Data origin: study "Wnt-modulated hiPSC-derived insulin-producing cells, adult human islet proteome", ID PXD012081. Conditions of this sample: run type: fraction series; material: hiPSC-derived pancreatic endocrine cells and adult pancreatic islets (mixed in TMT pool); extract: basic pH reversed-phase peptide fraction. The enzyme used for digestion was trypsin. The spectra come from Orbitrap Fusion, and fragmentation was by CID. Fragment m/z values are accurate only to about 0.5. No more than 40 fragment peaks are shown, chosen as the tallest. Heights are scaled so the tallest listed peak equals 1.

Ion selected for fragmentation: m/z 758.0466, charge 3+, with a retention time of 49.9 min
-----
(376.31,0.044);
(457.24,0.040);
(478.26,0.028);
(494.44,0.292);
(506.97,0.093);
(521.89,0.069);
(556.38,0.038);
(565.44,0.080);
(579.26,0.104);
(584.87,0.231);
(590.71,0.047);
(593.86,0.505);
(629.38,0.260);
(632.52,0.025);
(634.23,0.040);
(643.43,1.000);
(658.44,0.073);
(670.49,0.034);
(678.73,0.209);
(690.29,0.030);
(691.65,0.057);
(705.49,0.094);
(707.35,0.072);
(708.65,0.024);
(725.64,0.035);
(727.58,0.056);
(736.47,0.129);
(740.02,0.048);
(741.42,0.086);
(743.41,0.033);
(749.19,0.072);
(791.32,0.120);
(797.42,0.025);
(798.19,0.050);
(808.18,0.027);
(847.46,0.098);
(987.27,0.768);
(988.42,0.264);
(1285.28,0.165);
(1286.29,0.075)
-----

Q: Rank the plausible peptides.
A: {"(tmt)-HTGSGEDESGVPVLVTSESR": "99%"}

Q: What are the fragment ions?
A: 457.24 b(7)++, 478.26 y(4), 494.44 y(9)++, 506.97 b(3)-H2O, 521.89 b(8)++, 565.44 b(9)++, 579.26 y(5), 584.87 b(10)-H2O++, 593.86 b(10)++, 634.23 b(11)-H2O++, 643.43 b(11)++, 691.65 b(12)++, 741.42 b(13)++, 791.32 y(7), 798.19 b(6), 847.46 b(15)++, 987.27 y(9), 988.42 y(9) isotope, 1285.28 b(11), 1286.29 b(11) isotope

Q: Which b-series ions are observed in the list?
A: b6, b7, b8, b9, b10, b11, b12, b13 and b15.

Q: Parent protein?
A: Ankyrin-2 (ANK2, Q01484), residues 2639 to 2658.